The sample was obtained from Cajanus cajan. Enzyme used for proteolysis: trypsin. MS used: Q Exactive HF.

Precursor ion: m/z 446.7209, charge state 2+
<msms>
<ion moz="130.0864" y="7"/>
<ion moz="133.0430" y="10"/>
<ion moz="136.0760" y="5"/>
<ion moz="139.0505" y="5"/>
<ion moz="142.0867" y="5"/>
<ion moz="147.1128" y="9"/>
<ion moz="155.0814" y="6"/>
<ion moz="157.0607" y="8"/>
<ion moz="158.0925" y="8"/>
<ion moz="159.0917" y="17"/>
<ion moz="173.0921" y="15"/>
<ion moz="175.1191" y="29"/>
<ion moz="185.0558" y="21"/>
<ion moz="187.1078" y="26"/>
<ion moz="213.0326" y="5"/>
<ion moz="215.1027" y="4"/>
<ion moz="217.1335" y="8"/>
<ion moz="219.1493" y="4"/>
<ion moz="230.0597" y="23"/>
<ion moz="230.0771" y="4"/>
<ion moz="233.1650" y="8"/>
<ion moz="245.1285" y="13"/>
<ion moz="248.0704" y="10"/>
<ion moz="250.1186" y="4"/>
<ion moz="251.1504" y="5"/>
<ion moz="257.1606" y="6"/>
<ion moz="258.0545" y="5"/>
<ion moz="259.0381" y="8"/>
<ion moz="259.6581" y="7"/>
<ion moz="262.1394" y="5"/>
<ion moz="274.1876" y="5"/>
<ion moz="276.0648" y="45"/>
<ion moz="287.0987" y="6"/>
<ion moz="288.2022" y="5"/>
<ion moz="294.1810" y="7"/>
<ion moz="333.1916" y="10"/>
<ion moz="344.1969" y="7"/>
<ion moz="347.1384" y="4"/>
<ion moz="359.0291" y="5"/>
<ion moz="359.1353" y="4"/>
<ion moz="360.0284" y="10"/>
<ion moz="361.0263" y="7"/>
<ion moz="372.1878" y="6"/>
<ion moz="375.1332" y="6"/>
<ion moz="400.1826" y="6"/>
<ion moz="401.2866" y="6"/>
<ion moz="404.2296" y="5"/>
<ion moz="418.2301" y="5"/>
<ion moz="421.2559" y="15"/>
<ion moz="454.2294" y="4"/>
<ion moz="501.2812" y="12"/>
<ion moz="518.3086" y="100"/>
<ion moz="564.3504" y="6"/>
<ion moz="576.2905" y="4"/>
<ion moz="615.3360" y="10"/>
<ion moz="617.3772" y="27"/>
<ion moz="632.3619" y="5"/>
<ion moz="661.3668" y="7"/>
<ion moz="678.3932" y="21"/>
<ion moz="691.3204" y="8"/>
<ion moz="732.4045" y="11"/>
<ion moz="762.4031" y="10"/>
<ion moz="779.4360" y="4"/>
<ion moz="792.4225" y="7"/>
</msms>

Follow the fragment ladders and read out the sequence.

At charge 2+, a precursor m/z of 446.7209 gives a neutral mass of 891.427 Da.

y ions read from the C-terminal end; the starting point is water plus a proton (19.018):
y1 175.1191: +156.1013 = R
y2 274.1876: +99.0685 = V
y3 421.2559: +147.0683 = F
y4 518.3086: +97.0527 = P
y5 617.3772: +99.0686 = V
y6 732.4045: +115.0273 = D
Final y -> MH+: 160.03 = C(+57.02)

Reading the b ions from the N-terminus, with a proton (1.007) as the start:
b2 276.0648: +275.0575 = a gap that could be C(+57.02) + D
b3 375.1332: +99.0684 = V

The spectrum matches C(+57.02)DVPFVR, whose calculated mass is 891.427 Da.

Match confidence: 99%
Fragment assignments: y(1) = 175.1191; y(2) = 274.1876; y(3) = 421.2559; y(4) = 518.3086; y(4)++ = 259.6581; y(5) = 617.3772; y(6) = 732.4045; b(2) = 276.0648; b(3) = 375.1332; y(1)-NH3 = 158.0925; y(2)-NH3 = 257.1606; y(3)-NH3 = 404.2296; y(4)-NH3 = 501.2812; b(2)-H2O = 258.0545; a(1) = 133.0430; a(2) = 248.0704; a(3) = 347.1384; internal DV-CO = 187.1078; internal DV = 215.1027; internal PF-CO = 217.1335; internal PF = 245.1285; internal VPF = 344.1969